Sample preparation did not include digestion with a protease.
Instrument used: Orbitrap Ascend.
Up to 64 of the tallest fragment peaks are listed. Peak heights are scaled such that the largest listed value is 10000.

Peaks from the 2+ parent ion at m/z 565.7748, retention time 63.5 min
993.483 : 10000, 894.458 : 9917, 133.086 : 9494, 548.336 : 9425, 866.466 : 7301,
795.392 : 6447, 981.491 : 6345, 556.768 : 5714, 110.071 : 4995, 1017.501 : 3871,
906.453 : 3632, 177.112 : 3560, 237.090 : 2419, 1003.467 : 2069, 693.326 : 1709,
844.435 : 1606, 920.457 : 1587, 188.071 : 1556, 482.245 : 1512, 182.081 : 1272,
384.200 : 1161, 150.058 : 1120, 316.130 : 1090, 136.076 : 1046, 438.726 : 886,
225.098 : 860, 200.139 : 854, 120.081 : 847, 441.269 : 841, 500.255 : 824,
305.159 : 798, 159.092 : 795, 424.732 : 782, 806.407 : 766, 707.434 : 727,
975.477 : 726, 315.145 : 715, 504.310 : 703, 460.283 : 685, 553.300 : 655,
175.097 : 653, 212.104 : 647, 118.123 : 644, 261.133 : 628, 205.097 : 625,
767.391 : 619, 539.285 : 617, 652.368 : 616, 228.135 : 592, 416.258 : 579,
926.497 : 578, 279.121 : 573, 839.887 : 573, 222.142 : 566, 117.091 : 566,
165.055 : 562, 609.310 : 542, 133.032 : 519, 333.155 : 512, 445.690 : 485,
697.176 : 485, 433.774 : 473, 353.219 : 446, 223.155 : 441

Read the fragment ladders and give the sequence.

Given a precursor m/z of 565.7748 and a charge of 2+, the neutral mass equals 1129.535 Da.

The y ions, taken from the C-terminus, build up from water plus a proton (19.018):
y1 150.058: +131.040 = M
y2 237.090: +87.032 = S
y 906.453: +669.363 = a stretch that the mass alone does not identify
y 993.483: +87.030 = S
MH+ - last y ion: 137.06 = H

b fragments, read from the N-terminus, starting with one proton (1.007):
b2 225.098: +224.091 = a gap that may be H + S (this step gives no order)
b 609.310: +384.212 = a stretch that the mass alone does not identify
b 795.392: +186.082 = W
b 894.458: +99.066 = V
b 981.491: +87.033 = S
Mass difference, last b ion to MH+ minus H2O: 131.04 = M

The steps fix HS{384.212}WVSM, where a mass stands for residues that they leave open.

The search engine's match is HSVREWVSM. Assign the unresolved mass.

- VRE: calculated 384.212, observed 384.212
Total: 1129.534 Da calculated, 1129.535 Da from the precursor.

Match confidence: 99%
Assignments: imm(H) at 110.07, y1 at 150.06, imm(W) at 159.09, b2 at 225.10, y2 at 237.09, b5++ at 305.16, int. EW at 316.13, b7-H2O++ at 438.73, b8-H2O++ at 482.25, p-H2O++ at 556.77, b5 at 609.31, a6 at 767.39, b6 at 795.39, a7 at 866.47, b7 at 894.46, y7 at 906.45, y8-H2O at 975.48, b8 at 981.49, y8 at 993.48